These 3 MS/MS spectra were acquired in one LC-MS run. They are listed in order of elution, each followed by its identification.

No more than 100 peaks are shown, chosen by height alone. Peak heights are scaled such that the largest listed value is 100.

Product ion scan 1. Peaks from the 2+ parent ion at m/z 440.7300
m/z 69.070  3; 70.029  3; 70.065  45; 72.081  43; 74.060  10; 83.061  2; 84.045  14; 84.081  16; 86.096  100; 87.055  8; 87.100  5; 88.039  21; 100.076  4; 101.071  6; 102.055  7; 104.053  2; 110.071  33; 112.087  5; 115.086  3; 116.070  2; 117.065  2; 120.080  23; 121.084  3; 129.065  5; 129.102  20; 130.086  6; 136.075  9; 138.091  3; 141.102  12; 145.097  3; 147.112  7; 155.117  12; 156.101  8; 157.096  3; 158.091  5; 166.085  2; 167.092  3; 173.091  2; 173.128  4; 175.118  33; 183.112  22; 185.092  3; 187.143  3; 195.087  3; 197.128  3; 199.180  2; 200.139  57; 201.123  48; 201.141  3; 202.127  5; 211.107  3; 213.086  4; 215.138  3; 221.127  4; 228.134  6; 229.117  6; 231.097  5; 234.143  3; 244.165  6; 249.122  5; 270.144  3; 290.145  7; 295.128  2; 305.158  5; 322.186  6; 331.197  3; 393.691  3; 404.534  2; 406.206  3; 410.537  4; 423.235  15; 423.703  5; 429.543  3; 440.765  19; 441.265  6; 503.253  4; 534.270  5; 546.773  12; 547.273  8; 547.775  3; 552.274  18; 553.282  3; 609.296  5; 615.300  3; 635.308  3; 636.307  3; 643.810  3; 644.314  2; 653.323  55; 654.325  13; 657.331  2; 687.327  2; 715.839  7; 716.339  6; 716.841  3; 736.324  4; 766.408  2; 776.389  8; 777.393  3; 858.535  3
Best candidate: NLTETFR
Confidence: 0.99
Chemical formula: C38H61N11O13
Theoretical neutral mass: 879.4450 Da
Measured neutral mass: 879.445 Da
Stretches of unproven order: none
Peak labels: y1 175.118, y2 322.186, y3 423.235, y4 552.274, y5 653.323, y6 766.408, b2 228.134, y1-NH3 158.091, y2-NH3 305.158, y3-NH3 406.206, y4-H2O 534.270, y5-H2O 635.308, b2-NH3 211.107, a1 87.055, a2 200.139, immonium T 74.060, immonium E-H2O 84.045, immonium L/I 86.096, immonium E 102.055, immonium R-NH3 112.087, immonium F 120.080, immonium L/I 13C 87.100, immonium F 13C 121.084, a2 13C 201.141, y4 13C 553.282, y5 13C 654.325

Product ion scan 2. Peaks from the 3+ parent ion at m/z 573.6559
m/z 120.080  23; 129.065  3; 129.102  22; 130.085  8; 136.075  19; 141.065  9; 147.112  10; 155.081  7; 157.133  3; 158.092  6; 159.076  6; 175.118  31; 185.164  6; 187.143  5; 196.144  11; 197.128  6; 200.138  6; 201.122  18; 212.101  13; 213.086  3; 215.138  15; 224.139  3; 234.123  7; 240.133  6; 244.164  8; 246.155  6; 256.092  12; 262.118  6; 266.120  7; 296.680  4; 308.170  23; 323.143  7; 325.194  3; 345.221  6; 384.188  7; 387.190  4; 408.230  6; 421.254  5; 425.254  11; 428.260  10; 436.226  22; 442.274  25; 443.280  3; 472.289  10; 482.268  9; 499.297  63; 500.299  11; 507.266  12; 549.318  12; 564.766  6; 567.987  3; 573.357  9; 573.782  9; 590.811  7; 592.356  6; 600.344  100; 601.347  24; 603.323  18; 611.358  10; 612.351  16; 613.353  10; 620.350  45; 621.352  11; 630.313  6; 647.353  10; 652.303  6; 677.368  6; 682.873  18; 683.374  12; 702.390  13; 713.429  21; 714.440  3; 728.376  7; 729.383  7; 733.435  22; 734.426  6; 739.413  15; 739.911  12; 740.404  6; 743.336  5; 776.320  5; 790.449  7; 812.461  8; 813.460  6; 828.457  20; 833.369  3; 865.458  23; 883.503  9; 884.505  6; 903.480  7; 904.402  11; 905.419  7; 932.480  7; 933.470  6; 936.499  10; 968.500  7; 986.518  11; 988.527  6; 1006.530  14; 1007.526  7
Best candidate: IGHQIAIGTDITGPGIR
Confidence: 0.99
Chemical formula: C75H127N23O23
Theoretical neutral mass: 1717.9475 Da
Measured neutral mass: 1717.946 Da
Stretches of unproven order: I1-H3, G15-I16
Peak labels: y1 175.118, y3 345.221, y4 442.274, y5 499.297, y6 600.344, y7 713.429, y8 828.457, y10 986.518, b3 308.170, b4 436.226, b5 549.318, b6 620.350, b7 733.435, b8 790.449, b10 1006.530, y1-NH3 158.092, y4-NH3 425.254, y5-NH3 482.268, y10-H2O 968.500, b6-NH3 603.323, b10-H2O 988.527, a6 592.356, parent-NH3 3+ 567.987, int GT-H2O 141.065, int GP 155.081, int GT 159.076, int IT-CO 187.143, int IT-H2O 197.128, int GPG 212.101, int IT 215.138, int GHQ 323.143, y4 13C 443.280, y5 13C 500.299, y6 13C 601.347, b6 13C 621.352, b10 13C 1007.526

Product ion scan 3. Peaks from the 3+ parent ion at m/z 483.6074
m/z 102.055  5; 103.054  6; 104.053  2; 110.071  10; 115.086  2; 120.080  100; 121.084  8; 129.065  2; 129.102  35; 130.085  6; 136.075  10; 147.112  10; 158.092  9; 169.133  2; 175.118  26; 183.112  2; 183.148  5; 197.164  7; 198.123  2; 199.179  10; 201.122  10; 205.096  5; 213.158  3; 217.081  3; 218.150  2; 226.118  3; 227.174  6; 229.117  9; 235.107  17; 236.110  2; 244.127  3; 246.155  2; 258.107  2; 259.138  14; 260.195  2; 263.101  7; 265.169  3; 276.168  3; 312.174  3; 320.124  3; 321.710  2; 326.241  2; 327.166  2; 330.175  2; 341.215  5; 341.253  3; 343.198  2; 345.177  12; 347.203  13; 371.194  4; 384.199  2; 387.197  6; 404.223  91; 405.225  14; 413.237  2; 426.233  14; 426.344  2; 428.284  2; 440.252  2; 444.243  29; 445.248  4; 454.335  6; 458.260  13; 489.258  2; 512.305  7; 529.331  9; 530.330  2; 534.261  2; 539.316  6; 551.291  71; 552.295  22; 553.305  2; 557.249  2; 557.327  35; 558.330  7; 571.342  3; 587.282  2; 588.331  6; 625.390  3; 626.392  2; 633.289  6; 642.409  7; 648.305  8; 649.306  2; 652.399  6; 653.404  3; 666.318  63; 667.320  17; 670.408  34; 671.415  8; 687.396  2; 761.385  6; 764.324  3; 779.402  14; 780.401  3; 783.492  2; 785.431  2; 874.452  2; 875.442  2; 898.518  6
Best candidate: TDKVILLDFGATR
Confidence: 0.99
Chemical formula: C65H109N17O20
Theoretical neutral mass: 1447.8035 Da
Measured neutral mass: 1447.800 Da
Stretches of unproven order: T1-D2
Peak labels: y1 175.118, y2 276.168, y3 347.203, y4 404.223, y5 551.291, y6 666.318, y7 779.402, b2 217.081, b3 345.177, b4 444.243, b5 557.327, b6 670.408, b7 783.492, b8 898.518, y1-NH3 158.092, y2-NH3 259.138, y3-NH3 330.175, y4-NH3 387.197, y5-NH3 534.261, y6-H2O 648.305, y7-H2O 761.385, b3-H2O 327.166, b4-H2O 426.233, b5-H2O 539.316, b6-H2O 652.399, a5 529.331, int GA 129.065, int IL-CO 199.179, int LD-CO 201.122, int FG 205.096, int VI 213.158, int IL 227.174, int LD 229.117, int DF-CO 235.107, int DK 244.127, int DF 263.101, int DFG 320.124, int VIL 326.241, int KVI 341.253, int DKV 343.198, int KVIL 454.335, immonium F 120.080, immonium F 13C 121.084, int DF-CO 13C 236.110, y4 13C 405.225, b4 13C 445.248, a5 13C 530.330, y5 13C 552.295, b5 13C 558.330, y6-H2O 13C 649.306, b6-H2O 13C 653.404, y6 13C 667.320, b6 13C 671.415, y7 13C 780.401

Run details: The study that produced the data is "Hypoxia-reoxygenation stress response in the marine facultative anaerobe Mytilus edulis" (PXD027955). The biological material was derived from Mytilus edulis. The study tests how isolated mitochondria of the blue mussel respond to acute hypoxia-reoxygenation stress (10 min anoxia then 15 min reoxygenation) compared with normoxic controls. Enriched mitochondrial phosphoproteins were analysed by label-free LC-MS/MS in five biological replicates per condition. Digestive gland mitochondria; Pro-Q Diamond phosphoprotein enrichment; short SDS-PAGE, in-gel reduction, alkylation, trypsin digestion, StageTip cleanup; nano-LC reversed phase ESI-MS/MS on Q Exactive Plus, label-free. Conditions of this sample: material: digestive gland mitochondria; extract: phosphoprotein enrichment; treatment: hypoxia-reoxygenation (10 min anoxia, 15 min reoxygenation). Protease for the digest: trypsin.